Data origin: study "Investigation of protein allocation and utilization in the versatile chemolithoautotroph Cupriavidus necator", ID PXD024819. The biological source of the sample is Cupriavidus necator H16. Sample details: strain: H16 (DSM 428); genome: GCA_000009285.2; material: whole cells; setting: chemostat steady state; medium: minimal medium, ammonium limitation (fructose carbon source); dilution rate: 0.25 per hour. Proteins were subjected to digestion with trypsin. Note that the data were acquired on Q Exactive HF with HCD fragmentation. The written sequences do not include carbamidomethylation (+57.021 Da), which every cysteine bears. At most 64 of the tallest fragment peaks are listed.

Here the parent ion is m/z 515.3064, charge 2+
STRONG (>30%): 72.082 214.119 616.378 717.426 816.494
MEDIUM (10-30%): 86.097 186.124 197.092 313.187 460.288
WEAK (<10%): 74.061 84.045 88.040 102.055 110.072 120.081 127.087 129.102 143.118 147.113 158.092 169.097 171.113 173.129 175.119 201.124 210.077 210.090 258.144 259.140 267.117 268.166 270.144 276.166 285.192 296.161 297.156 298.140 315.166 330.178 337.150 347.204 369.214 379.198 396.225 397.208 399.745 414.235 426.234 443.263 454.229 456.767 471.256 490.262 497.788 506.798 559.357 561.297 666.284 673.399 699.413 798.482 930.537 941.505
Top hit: VNVTGVLATR, probability 99%
Modifications: none | Calculated monoisotopic mass: 1028.5978 Da | Cleavages seen: 9 of 9 | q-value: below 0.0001 | Organism: Cupriavidus necator | Precursor neutral mass: 1028.598 Da | Order taken from the database: none
Ions assigned: {"175.12": "y1", "276.17": "y2", "347.20": "y3", "460.29": "y4", "559.36": "y5", "616.38": "y6", "717.43": "y7", "816.49": "y8", "930.54": "y9", "214.12": "b2", "313.19": "b3", "414.24": "b4", "471.26": "b5", "158.09": "y1-NH3", "259.14": "y2-NH3", "330.18": "y3-NH3", "443.26": "y4-NH3", "699.41": "y7-H2O", "798.48": "y8-H2O", "399.75": "y8-H2O++", "456.77": "y9-H2O++", "197.09": "b2-NH3", "296.16": "b3-NH3", "396.23": "b4-H2O", "397.21": "b4-NH3", "454.23": "b5-NH3", "186.12": "a2", "285.19": "a3", "506.80": "p-NH3++", "173.13": "VT-CO internal", "201.12": "VT internal", "258.14": "VTG internal", "297.16": "NVT-H2O internal", "315.17": "NVT internal", "72.08": "imm. V", "74.06": "imm. T", "86.10": "imm. L/I"}